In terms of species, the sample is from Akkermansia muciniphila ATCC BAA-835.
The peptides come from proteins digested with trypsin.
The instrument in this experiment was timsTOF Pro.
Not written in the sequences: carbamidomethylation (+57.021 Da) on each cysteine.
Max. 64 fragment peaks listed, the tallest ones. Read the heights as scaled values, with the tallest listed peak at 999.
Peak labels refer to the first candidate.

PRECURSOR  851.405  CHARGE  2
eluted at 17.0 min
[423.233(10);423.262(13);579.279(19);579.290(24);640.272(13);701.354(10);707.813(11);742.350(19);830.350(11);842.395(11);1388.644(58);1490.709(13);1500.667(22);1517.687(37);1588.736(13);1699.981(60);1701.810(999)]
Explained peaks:
1701.810 precursor
1388.644 y11
1517.687 y12
579.290 b5
1500.667 y12-NH3
742.350 b6
1588.736 y13
423.262 y3
640.272 b11++
842.395 precursor-H2O++
701.354 y5
Ranking:
#1 LAEHQYTSAYDYLK: 99%
Modified residues: none; Formula: C78H112N18O25; Share of listed intensity explained: 91%; Bonds covered: 7 of 13; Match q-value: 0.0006; From protein: Tetratricopeptide TPR_2 repeat protein (Amuc_1716, B2UMH8); Taxon: Akkermansia muciniphila; Observed mass: 1700.795 Da; Termini: one end was not made by the enzyme; Residues the ladder does not order: H4-Q5, T7-A9, Y10-D11, Y12-K14